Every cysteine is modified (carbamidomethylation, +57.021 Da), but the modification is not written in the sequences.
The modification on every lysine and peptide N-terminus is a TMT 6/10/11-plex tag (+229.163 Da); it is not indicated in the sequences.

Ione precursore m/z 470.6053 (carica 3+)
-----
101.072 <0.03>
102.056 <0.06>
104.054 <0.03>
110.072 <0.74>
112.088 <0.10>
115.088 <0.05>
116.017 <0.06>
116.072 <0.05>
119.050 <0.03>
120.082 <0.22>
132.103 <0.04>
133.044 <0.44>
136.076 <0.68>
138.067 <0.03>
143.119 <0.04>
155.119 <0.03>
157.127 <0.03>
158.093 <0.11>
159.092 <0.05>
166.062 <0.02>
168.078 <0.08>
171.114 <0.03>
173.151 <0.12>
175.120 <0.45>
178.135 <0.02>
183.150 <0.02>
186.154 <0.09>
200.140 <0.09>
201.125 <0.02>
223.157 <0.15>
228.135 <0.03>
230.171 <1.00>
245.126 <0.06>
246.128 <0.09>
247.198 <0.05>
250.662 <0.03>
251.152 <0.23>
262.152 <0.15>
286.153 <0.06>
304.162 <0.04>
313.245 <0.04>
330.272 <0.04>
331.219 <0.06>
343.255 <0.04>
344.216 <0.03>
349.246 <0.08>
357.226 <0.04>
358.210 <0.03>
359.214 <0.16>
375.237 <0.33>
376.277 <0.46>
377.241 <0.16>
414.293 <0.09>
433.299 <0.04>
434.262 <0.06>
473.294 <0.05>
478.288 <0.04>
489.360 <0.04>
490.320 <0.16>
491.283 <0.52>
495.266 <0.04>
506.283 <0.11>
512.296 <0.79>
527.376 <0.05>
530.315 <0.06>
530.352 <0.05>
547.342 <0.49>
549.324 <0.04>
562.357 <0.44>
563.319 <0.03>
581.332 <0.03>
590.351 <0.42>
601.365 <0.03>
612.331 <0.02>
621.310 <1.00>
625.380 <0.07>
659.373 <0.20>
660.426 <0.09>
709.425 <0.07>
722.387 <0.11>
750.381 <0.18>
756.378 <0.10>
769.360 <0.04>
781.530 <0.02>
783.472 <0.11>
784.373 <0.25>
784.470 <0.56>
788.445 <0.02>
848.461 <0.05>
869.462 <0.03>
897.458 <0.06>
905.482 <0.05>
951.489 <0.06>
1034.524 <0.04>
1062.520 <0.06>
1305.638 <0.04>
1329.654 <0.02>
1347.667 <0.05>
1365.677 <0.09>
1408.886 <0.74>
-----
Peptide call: FGGVCLGNK
Confidence: 99%
Other possibilities: none found
Modified residues: only the fixed ones; Elemental formula: C57[13C]8H106N14[15N]2O16S; Mass error: +2.7 ppm; Matched intensity: 33%; Cleavages seen: 8 of 8; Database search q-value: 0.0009; Source protein: Aconitate hydratase B (acnB, Q0K3Q9); Residues: 271-279
Matched peaks: 120.082 [Imm-F], 133.044 [Imm-C(cam)], 230.171 [tag ion], 349.246 [a(1)], 376.277 [y(1)], 377.241 [b(1)], 434.262 [b(2)], 473.294 [y(2)-NH3], 490.320 [y(2)], 491.283 [b(3)], 530.315 [y(3)-NH3], 547.342 [y(3)], 562.357 [a(4)], 590.351 [b(4)], 660.426 [y(4)], 722.387 [a(5)], 750.381 [b(5)], 1034.524 [b(8)]

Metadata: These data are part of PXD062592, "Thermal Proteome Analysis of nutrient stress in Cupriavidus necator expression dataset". The biological material was derived from Cupriavidus necator H16. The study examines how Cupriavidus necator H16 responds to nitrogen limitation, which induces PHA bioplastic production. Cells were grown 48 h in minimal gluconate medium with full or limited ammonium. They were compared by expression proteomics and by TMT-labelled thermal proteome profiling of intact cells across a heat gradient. The sample: strain: H16; material: cells. Digestion was done with trypsin. Instrument: Q Exactive. Multiply charged fragments may be listed at their singly charged m/z, since the data were charge-deconvoluted.